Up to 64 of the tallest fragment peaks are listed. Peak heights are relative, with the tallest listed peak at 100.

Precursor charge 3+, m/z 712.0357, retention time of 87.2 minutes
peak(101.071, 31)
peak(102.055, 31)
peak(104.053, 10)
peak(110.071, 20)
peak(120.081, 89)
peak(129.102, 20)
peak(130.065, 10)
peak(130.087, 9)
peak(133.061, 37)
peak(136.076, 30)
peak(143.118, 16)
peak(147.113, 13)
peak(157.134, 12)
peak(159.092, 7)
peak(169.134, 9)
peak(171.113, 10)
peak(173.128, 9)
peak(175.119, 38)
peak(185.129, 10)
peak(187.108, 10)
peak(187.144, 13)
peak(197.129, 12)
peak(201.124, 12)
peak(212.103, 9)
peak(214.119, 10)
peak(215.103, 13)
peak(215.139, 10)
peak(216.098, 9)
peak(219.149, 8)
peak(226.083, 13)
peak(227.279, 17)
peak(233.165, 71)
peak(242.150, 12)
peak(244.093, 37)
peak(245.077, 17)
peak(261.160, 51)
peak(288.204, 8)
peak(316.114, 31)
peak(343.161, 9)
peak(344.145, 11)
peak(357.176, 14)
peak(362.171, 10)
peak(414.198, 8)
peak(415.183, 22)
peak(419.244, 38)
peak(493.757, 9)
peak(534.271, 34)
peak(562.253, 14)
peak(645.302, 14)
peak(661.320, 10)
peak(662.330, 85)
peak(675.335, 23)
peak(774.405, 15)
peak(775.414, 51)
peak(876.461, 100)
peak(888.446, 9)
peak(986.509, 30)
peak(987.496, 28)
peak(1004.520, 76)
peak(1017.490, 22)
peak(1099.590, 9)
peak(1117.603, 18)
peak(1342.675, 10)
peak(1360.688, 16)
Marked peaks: 175.119: y1 +R, 288.204: y2 +L, 419.244: y3 +M, 534.271: y4 +D, 662.330: y5 +Q, 775.414: y6 +I, 876.461: y7 +T, 1004.520: y8 +Q, 1117.603: y9 +L, 1360.688: y11 +NE, 261.160: b2 +IF, 675.335: b6, 774.405: b7 +V, 888.446: b8 +N, 1017.490: b9 +E, 645.302: y5-NH3, 986.509: y8-H2O, 987.496: y8-NH3, 493.757: y8-H2O^2+, 1099.590: y9-H2O, 233.165: a2, 143.118: AV-CO internal, 171.113: AV internal, 187.108: VD-CO internal, 187.144: TI-CO internal, 197.129: TI-H2O internal, 214.119: VN internal, 215.103: VD internal, 215.139: TI internal, 216.098: NE-CO internal, 226.083: NE-H2O internal, 242.150: LQ internal, 244.093: NE internal, 245.077: DE internal, 316.114: DEA internal, 343.161: VNE internal, 344.145: VDE internal, 357.176: NEL internal, 362.171: FVD internal, 414.198: EAVN internal, 415.183: VDEA internal, 101.071: Q immonium, 102.055: E immonium, 104.053: M immonium, 120.081: F immonium
Leading candidate: IFVDEAVNELQTIQDMLR (secure, 99%)
Modified residues: none | Formula: C93H152N24O31S | Precursor mass error: +3.6 ppm | Share of listed intensity explained: 82% | Bond coverage: 13 of 17 | Precursor neutral mass: 2133.085 Da | Stretches of unproven order: I1-F2, V3-A6

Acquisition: The peptides result from digestion with trypsin. Fragmentation mode: HCD.